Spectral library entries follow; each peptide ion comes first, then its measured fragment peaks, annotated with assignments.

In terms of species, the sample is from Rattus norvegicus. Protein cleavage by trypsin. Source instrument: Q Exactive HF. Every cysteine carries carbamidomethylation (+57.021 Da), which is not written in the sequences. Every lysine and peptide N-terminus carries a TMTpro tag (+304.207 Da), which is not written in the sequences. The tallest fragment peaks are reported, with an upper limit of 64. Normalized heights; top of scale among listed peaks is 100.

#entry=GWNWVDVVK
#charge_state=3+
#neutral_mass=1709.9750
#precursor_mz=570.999
- (110.071 2)
- (120.081 4)
- (136.076 14)
- (159.092 67) = immonium W
- (171.149 2)
- (175.119 3)
- (184.112 2)
- (187.087 4)
- (187.108 5) = int. VD-CO
- (215.103 4) = int. VD
- (230.170 5)
- (233.180 2)
- (256.108 2)
- (258.160 2)
- (284.103 6)
- (305.214 5) = whole tag
- (362.236 9) = b1
- (384.155 2)
- (388.288 2)
- (401.183 3) = int. WVD
- (415.717 2)
- (418.298 4)
- (451.320 46) = y1
- (490.281 2)
- (520.320 6) = a2
- (533.300 3)
- (547.341 12)
- (548.315 16) = b2
- (550.388 43) = y2
- (565.342 2)
- (591.328 4)
- (617.336 3)
- (618.415 2)
- (634.363 8) = a3
- (646.410 17)
- (649.457 11) = y3
- (661.353 2)
- (662.358 100) = b3
- (688.381 20)
- (702.353 1)
- (719.380 7)
- (731.379 4)
- (745.401 1)
- (745.453 1)
- (746.473 1) = y4-H2O
- (759.494 13)
- (764.484 34) = y4
- (773.425 2)
- (789.428 3)
- (790.450 3)
- (801.420 4)
- (803.415 6)
- (818.447 6)
- (820.442 18) = a4
- (831.410 7) = b4-NH3
- (848.437 33) = b4
- (863.551 4) = y5
- (902.484 5)
- (922.556 2)
- (934.481 3)
- (947.507 2) = b5
- (952.492 5)
- (1045.506 5) = b6-NH3
- (1062.533 20) = b6
$$$$
Reliability: 0.99

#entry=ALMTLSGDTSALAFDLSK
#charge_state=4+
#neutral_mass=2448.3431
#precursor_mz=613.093
- (120.081 48) = immonium F
- (136.076 20)
- (157.134 4) = int. AL-CO
- (171.076 4)
- (185.128 5) = int. AL
- (187.144 4)
- (191.118 5)
- (201.123 10) = int. LS
- (215.085 4)
- (217.082 4) = int. DT
- (230.170 7)
- (242.114 4)
- (260.088 5) = int. SGD
- (263.103 9) = int. FD
- (305.215 8) = whole tag
- (334.140 8) = int. AFD
- (343.125 4)
- (361.136 4) = int. SGDT
- (376.252 17) = b1
- (388.288 5)
- (436.255 4)
- (450.317 5)
- (451.320 80) = y1
- (483.184 5)
- (489.336 48) = b2
- (501.194 6)
- (538.352 100) = y2
- (564.404 9)
- (592.382 3) = a3
- (620.376 55) = b3
- (632.289 5)
- (651.436 28) = y3
- (654.361 33)
- (677.397 8)
- (685.315 4)
- (703.413 67) = b4-H2O
- (721.424 83) = b4
- (766.464 24) = y4
- (767.444 22)
- (788.502 5)
- (816.497 17) = b5-H2O
- (834.507 28) = b5
- (846.500 4)
- (895.520 4) = y5-H2O
- (903.529 6) = b6-H2O
- (913.531 24) = y5
- (917.537 6)
- (921.540 19) = b6
- (960.552 5) = b7-H2O
- (978.562 4) = b7
- (984.569 18) = y6
- (1075.579 8) = b8-H2O
- (1093.589 9) = b8
- (1097.654 5) = y7
- (1102.556 4)
- (1158.614 4)
- (1165.640 10)
- (1176.625 8) = b9-H2O
- (1194.636 11) = b9
- (1227.636 7)
- (1245.647 18)
- (1263.657 9) = b10-H2O
- (1316.686 10)
- (1334.694 10) = b11-H2O
$$$$
Reliability: 0.99

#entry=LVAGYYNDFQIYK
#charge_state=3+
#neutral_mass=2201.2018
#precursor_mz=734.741
- (110.071 42)
- (115.087 13)
- (120.081 59) = immonium F
- (136.076 94) = immonium Y
- (159.092 13)
- (175.119 13)
- (183.149 12)
- (186.087 12)
- (226.119 20)
- (230.170 28)
- (233.180 12)
- (257.125 13)
- (294.181 9)
- (305.215 31) = whole tag
- (323.226 59)
- (348.257 12)
- (388.288 17)
- (393.141 11) = int. YND
- (404.283 14)
- (418.299 21) = b1
- (423.275 18)
- (440.283 13)
- (451.320 97) = y1
- (475.321 10)
- (513.315 22)
- (517.367 45) = b2
- (522.357 40)
- (565.364 10)
- (588.405 20) = b3
- (614.384 62) = y2
- (616.436 35)
- (645.427 44) = b4
- (652.397 20)
- (700.432 12)
- (717.484 13)
- (727.468 24) = y3
- (756.495 67)
- (774.505 42)
- (780.497 14) = a5
- (785.428 18)
- (808.490 63) = b5
- (846.545 58)
- (917.581 26)
- (971.553 17) = b6
- (974.605 17)
- (1057.634 22)
- (1102.664 21)
- (1170.718 38)
- (1200.621 22) = b8
- (1269.788 41)
- (1431.848 14)
- (1467.775 13)
- (1561.886 21)
- (1725.877 9)
- (1950.052 13)
- (1956.077 13)
- (2111.194 100)
- (2242.235 45)
- (2456.331 38)
- (2525.349 16)
- (2533.606 24)
- (2543.362 12)
- (2567.271 17)
- (2696.312 11)
$$$$
Reliability: 0.99

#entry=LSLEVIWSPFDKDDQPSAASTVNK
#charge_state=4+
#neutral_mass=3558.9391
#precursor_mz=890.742
- (159.092 37) = immonium W
- (173.128 3)
- (230.170 5)
- (238.119 4) = int. PSA-H2O
- (256.129 5) = int. PSA
- (305.215 7) = whole tag
- (327.166 6) = int. PSAA
- (388.288 8)
- (418.299 8) = b1
- (451.320 20) = y1
- (505.331 6) = b2
- (548.337 5) = y2-NH3
- (564.361 3)
- (565.363 66) = y2
- (618.415 11) = b3
- (664.432 27) = y3
- (747.458 73) = b4
- (765.480 15) = y4
- (816.490 6)
- (818.533 4) = a5
- (845.525 3)
- (846.526 100) = b5
- (852.512 22) = y5
- (907.487 5) = int. PFDKD
- (923.549 11) = y6
- (959.610 80) = b6
- (994.587 4) = y7
- (1022.511 13) = int. PFDKDD
- (1039.537 5)
- (1047.543 3)
- (1085.654 3)
- (1103.665 3)
- (1109.544 6)
- (1122.575 3)
- (1132.562 4)
- (1145.690 20) = b7
- (1150.570 20)
- (1160.652 4) = y9-H2O
- (1178.670 15) = y9
- (1214.713 5) = b8-H2O
- (1232.722 15) = b8
- (1237.603 11)
- (1334.656 4)
- (1387.680 4)
- (1405.686 5)
- (1423.682 6)
- (1435.879 3)
- (1476.728 7)
- (1563.761 4)
- (1969.085 4) = y13
- (2024.175 5) = b12
- (2139.204 5) = b13
- (2254.229 15) = b14
- (2292.209 3)
- (2310.217 6) = y16-H2O
- (2328.235 23) = y16
- (2353.291 6)
- (2364.272 5) = b15-H2O
- (2382.285 34) = b15
- (2415.267 8) = y17
- (2601.348 4) = y18
- (2605.565 3)
- (3558.414 4)
- (3559.021 10)
$$$$
Reliability: 0.99